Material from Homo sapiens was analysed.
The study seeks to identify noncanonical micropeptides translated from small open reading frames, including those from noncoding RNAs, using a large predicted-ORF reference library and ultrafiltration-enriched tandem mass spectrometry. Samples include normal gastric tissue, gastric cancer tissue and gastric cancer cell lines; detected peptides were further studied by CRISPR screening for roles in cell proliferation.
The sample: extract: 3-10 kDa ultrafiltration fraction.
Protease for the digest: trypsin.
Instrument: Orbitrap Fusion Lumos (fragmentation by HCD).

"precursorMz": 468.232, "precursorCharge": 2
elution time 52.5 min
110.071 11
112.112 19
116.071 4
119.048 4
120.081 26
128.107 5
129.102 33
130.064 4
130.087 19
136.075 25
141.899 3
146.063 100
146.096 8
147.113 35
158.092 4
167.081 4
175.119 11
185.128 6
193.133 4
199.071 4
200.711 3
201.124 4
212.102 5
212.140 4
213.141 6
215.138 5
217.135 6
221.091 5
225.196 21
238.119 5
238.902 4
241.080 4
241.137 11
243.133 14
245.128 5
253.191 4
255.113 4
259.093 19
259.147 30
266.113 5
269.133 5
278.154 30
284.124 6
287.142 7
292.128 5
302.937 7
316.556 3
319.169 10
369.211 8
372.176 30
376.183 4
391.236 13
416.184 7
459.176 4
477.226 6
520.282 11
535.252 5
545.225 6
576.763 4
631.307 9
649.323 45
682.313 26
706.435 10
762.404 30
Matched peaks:
- 147.11: y1
- 278.15: y2
- 391.24: y3
- 520.28: y4
- 649.32: y5
- 762.40: y6
- 287.14: b2
- 416.18: b3
- 545.23: b4
- 129.10: y1-H2O
- 130.09: y1-NH3
- 631.31: y5-H2O
- 269.13: b2-H2O
- 146.06: a1
- 259.15: a2
- 215.14: internal LE-CO
- 241.08: internal EE-H2O
- 243.13: internal LE
- 259.09: internal EE
- 372.18: internal LEE
Candidate: (+26)-M(ox)LEEIMK
Est. probability: 0.90
Monoisotopic mass: 934.4504 Da
Intensity explained: 58%
Backbone bonds with an ion: 6 of 6
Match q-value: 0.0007
From protein: Fibrinogen gamma chain (FGG, P02679)
Location: 115-121
Species: Homo sapiens
Precursor neutral mass: 934.449 Da